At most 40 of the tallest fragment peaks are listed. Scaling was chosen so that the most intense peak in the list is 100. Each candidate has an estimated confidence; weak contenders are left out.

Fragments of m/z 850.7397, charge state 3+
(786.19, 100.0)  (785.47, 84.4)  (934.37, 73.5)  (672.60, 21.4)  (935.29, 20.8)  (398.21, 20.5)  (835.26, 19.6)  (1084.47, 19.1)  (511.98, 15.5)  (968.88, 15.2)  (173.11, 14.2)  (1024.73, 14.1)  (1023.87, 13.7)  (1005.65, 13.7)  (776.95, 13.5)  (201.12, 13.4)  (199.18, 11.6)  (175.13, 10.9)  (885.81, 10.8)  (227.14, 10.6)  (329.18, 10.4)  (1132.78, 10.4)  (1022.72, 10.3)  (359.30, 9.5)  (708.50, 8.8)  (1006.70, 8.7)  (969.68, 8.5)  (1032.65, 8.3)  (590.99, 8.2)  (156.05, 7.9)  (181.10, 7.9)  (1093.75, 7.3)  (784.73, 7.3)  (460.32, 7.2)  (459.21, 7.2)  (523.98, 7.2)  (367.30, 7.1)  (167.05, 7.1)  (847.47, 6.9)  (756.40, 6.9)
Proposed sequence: TSPCQS[Phospho]PTVPEYSAPSLPIRPSR
Estimated confidence: 0.85
Close rivals: TS[Phospho]PCQSPTVPEYSAPSLPIRPSR (0.10)
Mods: phosphorylation on S6
Formula: C107H173N30O38PS
Calculated monoisotopic mass: 2549.1985 Da
Cleavages seen: 9 of 22
From protein: Synaptojanin-1 (Synj1, Q8CHC4)
Taxon: Mus musculus
Observed mass: 2549.197 Da
Order taken from the database: T1-S6, P10-E11, Y12-S13, P15-R20, P21-S22
Peak identities for the first candidate: 175.13 y1; 359.30 y3; 1022.72 y9; 511.98 y9(2+); 1093.75 y10; 672.60 y12(2+); 785.47 y14(2+); 523.98 y14(3+); 835.26 y15(2+); 885.81 y16(2+); 934.37 y17(2+); 708.50 y6-NH3; 1005.65 y9-NH3; 968.88 y18-H3PO4(2+); 1032.65 y19-H3PO4(2+); 784.73 y22-H3PO4(3+); 590.99 y11(2+) or y16(3+); 1006.70 y9-NH3 13C

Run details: Sample origin: Mus musculus. Acquisition instrument: Orbitrap Fusion Lumos. MS2 resolution: low (0.5 m/z tolerance).